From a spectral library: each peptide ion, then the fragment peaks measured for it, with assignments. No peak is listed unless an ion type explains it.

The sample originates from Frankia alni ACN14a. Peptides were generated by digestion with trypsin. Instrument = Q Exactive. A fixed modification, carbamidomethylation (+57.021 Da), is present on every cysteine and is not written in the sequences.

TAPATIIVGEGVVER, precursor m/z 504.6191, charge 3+
- 129.102[7] "int VG-CO"
- 141.103[5] "int AP-CO"
- 145.097[40] "a2+"
- 157.097[7] "int VG"
- 159.076[8] "int GE-CO"
- 169.097[10] "int AP"
- 173.092[20] "b2+"
- 175.119[25] "y1+"
- 185.165[4] "int IV-CO"
- 187.072[14] "int GE"
- 213.160[2] "int IV"
- 215.139[5] "int TI"
- 229.119[3] "int VE"
- 240.135[3] "int APA"
- 244.093[6] "int GEG"
- 252.134[26] "b3-H2O+"
- 270.145[20] "b3+"
- 286.141[5] "int VGE"
- 287.136[4] "y2-NH3+"
- 304.161[10] "y2+"
- 323.172[4] "b4-H2O+"
- 328.222[3] "int TII"
- 341.182[3] "b4+"
- 343.161[6] "int VGEG"
- 364.190[3] "y7-H2O++"
- 383.229[27] "int PATI"
- 386.202[5] "y3-NH3+"
- 403.230[33] "y3+"
- 424.219[9] "b5-H2O+"
- 442.228[6] "b5+"
- 496.313[20] "int PATII"
- 502.297[9] "y4+"
- 537.304[24] "b6-H2O+"
- 555.310[11] "b6+"
- 559.320[64] "y5+"
- 595.382[4] "int PATIIV"
- 650.387[8] "b7-H2O+"
- 668.397[6] "b7+"
- 688.362[19] "y6+"
- 727.375[4] "y7-H2O+"
- 728.359[3] "y7-NH3+"
- 745.384[100] "y7+"
- 844.452[37] "y8+"
- 957.541[10] "y9+"
- 1070.619[2] "y10+"
Estimated probability: 99%

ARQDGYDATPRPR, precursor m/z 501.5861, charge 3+
- 136.076[28] "immonium Y"
- 175.119[42] "y1+"
- 211.119[12] "b2-NH3+"
- 263.166[19] "y4++"
- 272.172[47] "y2+"
- 340.204[28] "y6-H2O++"
- 349.209[100] "y6++"
- 457.216[22] "int RQDG"
- 471.233[16] "b4+"
- 495.582[15] "prec-H2O+++"
- 495.919[21] "prec-H2O+++ iso1"
- 508.298[33] "y4-NH3+"
- 516.764[15] "y9++"
- 525.326[7] "y4+"
- 574.284[19] "y10++"
- 629.789[18] "y11-NH3++"
- 638.303[21] "y11++"
- 806.342[66] "b7+"
Estimated probability: 99%